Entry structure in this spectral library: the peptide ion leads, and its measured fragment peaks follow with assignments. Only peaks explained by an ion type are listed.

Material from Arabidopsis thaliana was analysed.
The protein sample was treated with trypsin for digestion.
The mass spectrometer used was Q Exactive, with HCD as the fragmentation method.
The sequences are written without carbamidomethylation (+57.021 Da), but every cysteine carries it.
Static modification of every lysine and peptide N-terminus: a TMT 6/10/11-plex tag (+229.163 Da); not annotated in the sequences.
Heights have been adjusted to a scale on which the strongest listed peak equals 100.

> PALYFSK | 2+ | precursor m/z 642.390
230.17,"100" [tag ion];376.28,"24" [y1+];398.26,"18" [b2+];511.34,"16" [b3+];773.44,"15" [y4+];
610.37,"14" [y3+];463.31,"12" [y2+];120.08,"11" [immonium F];674.40,"11" [b4+];136.08,"8" [immonium Y];
821.48,"6" [b5+];370.26,"6" [a2+];886.51,"6" [y5+];957.55,"5" [y6+];483.35,"4" [a3+];
793.48,"4" [a5+];646.41,"4" [a4+];908.50,"3" [b6+]
Posterior probability: 0.99

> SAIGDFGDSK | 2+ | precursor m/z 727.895
230.17,"100" [tag ion];463.31,"50" [y2+];673.37,"47" [b5+];992.48,"33" [b8+];388.24,"31" [b2+];
782.42,"29" [y5+];376.27,"26" [y1+];501.32,"22" [b3+];317.20,"19" [b1+];954.47,"18" [y7+];
360.24,"15" [a2+];558.34,"11" [b4+];473.33,"11" [a3+];1067.54,"10" [y8+];1138.60,"10" [y9+];
635.35,"10" [y4+];289.21,"8" [a1+];719.39,"6" [parent-NH3++]
Posterior probability: 0.99

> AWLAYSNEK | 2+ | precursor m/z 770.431
230.17,"100" [tag ion];301.21,"33" [b1+];376.27,"26" [y1+];487.29,"20" [b2+];671.40,"20" [b4+];
273.21,"16" [a1+];940.49,"15" [y6+];869.45,"15" [y5+];706.39,"13" [y4+];1239.65,"9" [y8+];
1053.57,"9" [y7+];459.29,"8" [a2+];136.08,"7" [immonium Y];834.47,"7" [b5+];505.32,"6" [y2+];
619.36,"6" [y3+];1164.58,"5" [b8+];572.38,"5" [a3+];159.09,"4" [immonium W]
Posterior probability: 0.99